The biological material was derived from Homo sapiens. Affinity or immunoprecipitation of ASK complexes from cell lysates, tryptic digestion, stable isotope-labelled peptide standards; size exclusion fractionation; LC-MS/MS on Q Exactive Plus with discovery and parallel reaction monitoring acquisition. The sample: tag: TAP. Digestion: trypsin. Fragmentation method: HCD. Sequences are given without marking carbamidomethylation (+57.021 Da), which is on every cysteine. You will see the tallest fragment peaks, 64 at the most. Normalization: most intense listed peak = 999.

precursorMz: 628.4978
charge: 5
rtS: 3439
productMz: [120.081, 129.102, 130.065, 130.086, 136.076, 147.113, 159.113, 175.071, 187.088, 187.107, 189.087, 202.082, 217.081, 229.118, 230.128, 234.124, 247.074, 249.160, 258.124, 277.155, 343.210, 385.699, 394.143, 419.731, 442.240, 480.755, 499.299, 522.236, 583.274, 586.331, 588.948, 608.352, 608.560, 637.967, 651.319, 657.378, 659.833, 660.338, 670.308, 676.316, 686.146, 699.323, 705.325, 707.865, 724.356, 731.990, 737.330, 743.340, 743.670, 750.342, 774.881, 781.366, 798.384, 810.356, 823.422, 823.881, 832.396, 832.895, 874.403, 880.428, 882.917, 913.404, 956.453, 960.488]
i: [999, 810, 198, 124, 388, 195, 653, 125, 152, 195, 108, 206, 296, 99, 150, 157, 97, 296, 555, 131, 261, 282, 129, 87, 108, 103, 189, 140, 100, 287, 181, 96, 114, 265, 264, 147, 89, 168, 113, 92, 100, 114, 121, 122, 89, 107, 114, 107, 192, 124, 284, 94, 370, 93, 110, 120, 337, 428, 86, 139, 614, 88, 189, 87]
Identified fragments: Imm-F = 120.081, y(1)-H2O = 129.102, y(15) 2+ = 882.917, y(14) 2+ iso1 = 832.895, Imm-Y = 136.076, b(6) = 798.384, y(14) 2+ = 832.396, TD internal = 217.081, a(2) = 249.160, y(13) 2+ = 774.881, y(16) 3+ = 637.967, b(5) = 651.319, SN internal = 202.082, y(1) = 147.113, y(19) 3+ iso1 = 743.670, y(16) 2+ = 956.453, y(15) 3+ = 588.948, KDMF internal = 522.236, b(2) = 277.155, DMF internal = 394.143, y(1)-NH3 = 130.086, y(14)-NH3 2+ = 823.881, TD-CO internal = 189.087, y(19) 3+ = 743.340, y(8) 2+ = 480.755, LD internal = 229.118, DM internal = 247.074, y(4) = 608.352, b(6)-NH3 = 781.366, y(12) 2+ = 724.356, y(11) 2+ = 659.833, y(15)-NH3 2+ = 874.403
Proposed peptide: IYKDMFLDSNFTDTESRDHGASWFKK
Probability correct: 99%
PTMs: none
Formula: C141H204N36O44S
Calculated mass: 3137.4553 Da
Precursor mass error: -0.8 ppm
Explained intensity: 59%
Cleavages seen: 13 of 25
Protein: Mitogen-activated protein kinase kinase kinase 5 (MAP3K5, Q99683)
Protein positions: 396-421
Residues whose order the peaks leave open: I1-Y2, K3-M5, D8-N10, S16-D18, H19-S22, W23-K25